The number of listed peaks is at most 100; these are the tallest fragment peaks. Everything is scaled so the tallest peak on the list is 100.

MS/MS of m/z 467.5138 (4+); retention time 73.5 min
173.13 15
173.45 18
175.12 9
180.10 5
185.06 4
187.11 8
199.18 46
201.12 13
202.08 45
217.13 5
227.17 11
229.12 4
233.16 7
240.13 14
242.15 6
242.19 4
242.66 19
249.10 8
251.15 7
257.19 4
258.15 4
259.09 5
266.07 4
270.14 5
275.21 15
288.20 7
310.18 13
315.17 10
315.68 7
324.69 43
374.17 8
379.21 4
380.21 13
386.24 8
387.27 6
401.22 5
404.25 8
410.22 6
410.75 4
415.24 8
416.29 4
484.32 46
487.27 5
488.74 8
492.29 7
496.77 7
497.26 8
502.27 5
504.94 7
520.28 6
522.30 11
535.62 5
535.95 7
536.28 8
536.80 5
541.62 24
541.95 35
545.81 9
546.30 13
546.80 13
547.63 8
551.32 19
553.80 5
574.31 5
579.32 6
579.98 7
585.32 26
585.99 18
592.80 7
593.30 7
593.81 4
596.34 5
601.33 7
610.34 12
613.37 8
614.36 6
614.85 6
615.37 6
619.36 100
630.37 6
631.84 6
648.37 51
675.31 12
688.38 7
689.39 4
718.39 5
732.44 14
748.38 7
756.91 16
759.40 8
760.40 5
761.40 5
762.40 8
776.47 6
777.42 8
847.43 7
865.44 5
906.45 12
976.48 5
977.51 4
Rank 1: LLQHLKEVEEPFEKK, probability 99%
Chemical formula: C86H139N21O25
Theoretical neutral mass: 1866.0251 Da
Error: +0.5 ppm
Matched intensity: 34%
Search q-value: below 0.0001
Neutral mass: 1866.026 Da
Order taken from the database: K6-V8
Ion assignments:
275.21 y2 +KK
404.25 y3 +E
551.32 y4 +F
648.37 y5 +P
324.69 y5^2
777.42 y6 +E
906.45 y7 +E
631.84 y10^2 +KEV
688.38 y11^2 +L
756.91 y12^2 +H
504.94 y12^3
547.63 y13^3 +Q
585.32 y14^3 +L
227.17 b2 +LL
492.29 b4 +QH
610.34 b10^2
574.31 b14^3
386.24 y3-H2O
630.37 y5-H2O
315.68 y5-H2O^2
759.40 y6-H2O
760.40 y6-NH3
380.21 y6-H2O^2
748.38 y12-NH3^2
536.80 b9-H2O^2
601.33 b10-H2O^2
199.18 a2
374.17 EPF internal
379.21 LQH internal

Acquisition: Experimental condition: material: cell lysate; treatment: vehicle (DMSO); time: 4 h. Enzyme used for proteolysis: trypsin. Instrument | Orbitrap Fusion.